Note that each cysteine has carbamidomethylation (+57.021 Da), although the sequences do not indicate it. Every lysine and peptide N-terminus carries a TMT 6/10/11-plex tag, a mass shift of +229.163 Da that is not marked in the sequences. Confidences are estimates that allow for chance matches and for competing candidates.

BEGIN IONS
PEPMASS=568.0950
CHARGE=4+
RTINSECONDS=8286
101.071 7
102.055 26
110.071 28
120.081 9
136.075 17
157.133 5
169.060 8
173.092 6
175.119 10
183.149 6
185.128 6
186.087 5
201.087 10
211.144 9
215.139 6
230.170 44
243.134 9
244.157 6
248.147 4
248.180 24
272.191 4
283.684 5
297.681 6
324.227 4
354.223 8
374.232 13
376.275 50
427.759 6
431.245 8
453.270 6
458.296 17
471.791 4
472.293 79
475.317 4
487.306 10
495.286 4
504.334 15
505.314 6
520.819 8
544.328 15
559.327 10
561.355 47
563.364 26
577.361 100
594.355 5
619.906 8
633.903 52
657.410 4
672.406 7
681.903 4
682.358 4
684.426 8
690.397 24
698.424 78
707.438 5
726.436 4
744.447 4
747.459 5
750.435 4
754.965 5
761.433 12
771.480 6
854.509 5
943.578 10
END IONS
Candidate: CKPVPLLELAEGQK - 0.99
Calculated mass: 2268.3484 Da; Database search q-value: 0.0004; From protein: Protein NEDD1 (Nedd1, P33215); Residues: 66-79; Protein's organism: Mus musculus; Observed mass: 2268.351 Da
Peak annotations:
ion	m/z
imm. Q	101.071
imm. E	102.055
LA-CO internal	157.133
AE-CO internal	173.092
PL-CO internal	183.149
LA internal	185.128
GQ internal	186.087
AE internal	201.087
PL internal	211.144
LE-CO internal	215.139
tag ion	230.170
LE internal	243.134
y2-NH3++	244.157
PLL internal	324.227
b2++	374.232
y1+	376.275
PLLE internal	453.270
b4++	472.293
y2-NH3+	487.306
y2+	504.334
b5++	520.819
y3-NH3+	544.328
y3+	561.355
b6++	577.361
b7++	633.903
y4+	690.397
b8++	698.424
b2+	747.459
b9++	754.965
y5+	761.433
b4+	943.578

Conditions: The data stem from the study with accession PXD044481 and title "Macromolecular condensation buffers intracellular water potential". Sampled organism(s): Mus musculus. Primary mouse lung fibroblasts were adapted for two weeks to different temperatures and medium osmolarities to study proteome and phosphoproteome adaptation to changes in water potential. Ten samples (five conditions in duplicate) were TMT-labelled, pooled and fractionated. Recorded for this sample: material: primary lung fibroblasts; tmt channels: control, hypoosmotic, hyperosmotic, low temperature, high temperature (duplicates) mixed in one run. The protein sample was treated with trypsin for digestion. Fragmentation by HCD; spectra measured on Q Exactive.